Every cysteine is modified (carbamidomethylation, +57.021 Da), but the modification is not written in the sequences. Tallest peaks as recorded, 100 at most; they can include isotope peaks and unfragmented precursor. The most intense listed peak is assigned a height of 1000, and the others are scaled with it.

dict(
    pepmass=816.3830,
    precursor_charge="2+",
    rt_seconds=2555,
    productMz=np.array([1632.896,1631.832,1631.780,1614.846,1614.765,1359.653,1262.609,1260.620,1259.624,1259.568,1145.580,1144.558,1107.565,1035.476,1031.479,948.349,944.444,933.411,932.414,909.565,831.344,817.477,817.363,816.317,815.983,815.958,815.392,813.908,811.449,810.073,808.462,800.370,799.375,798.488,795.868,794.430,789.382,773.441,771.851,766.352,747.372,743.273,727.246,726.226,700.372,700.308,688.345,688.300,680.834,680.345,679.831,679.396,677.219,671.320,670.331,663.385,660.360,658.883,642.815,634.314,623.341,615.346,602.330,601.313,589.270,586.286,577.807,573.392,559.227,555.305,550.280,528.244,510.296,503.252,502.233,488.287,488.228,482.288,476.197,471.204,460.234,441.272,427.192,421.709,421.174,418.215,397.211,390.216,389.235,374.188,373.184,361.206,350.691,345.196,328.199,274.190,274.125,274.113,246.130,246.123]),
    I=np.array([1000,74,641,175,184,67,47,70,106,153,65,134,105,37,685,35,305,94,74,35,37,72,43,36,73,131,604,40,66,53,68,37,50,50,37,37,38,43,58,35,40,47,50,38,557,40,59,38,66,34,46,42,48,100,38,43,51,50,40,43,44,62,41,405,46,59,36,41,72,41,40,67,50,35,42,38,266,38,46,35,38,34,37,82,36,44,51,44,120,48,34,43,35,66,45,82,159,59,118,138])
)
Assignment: CLVDLSEDPDVDVR
Confidence: confident
PTMs: only the fixed ones
Monoisotopic mass: 1630.7509 Da
Precursor mass error: +0.4 ppm
Share of listed intensity explained: 41%
Cleavages seen: 8 of 13
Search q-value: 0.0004
Precursor neutral mass: 1630.751 Da
Specificity: one end was not made by the enzyme
Residues whose order the peaks leave open: C1-L2, E7-D8, P9-D10, V11-D12, V13-R14
Labelled peaks: [(274.190, "y2+"), (488.287, "y4+"), (700.372, "y6+"), (944.444, "y8+"), (1031.479, "y9+"), (1144.558, "y10+"), (1259.568, "y11+"), (679.831, "y12++"), (274.125, "b2+"), (488.228, "b4+"), (601.313, "b5+"), (688.345, "b6+"), (932.414, "b8+"), (586.286, "y5-NH3+"), (671.320, "y12-NH3++"), (670.331, "b6-H2O+"), (799.375, "b7-H2O+"), (246.130, "a2+"), (345.196, "a3+"), (1631.780, "parent+"), (441.272, "internal LVDL"), (800.370, "b7-H2O+ iso1")]

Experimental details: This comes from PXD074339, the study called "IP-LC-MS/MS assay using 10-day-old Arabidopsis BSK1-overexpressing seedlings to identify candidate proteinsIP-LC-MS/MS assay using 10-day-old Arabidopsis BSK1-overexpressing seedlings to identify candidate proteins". The sample originates from Arabidopsis thaliana. Sample details: material: seedlings; time: 10 days; extract: anti-GFP immunoprecipitation. The sample was digested using trypsin. Fragmentation: CID; instrument: timsTOF Pro.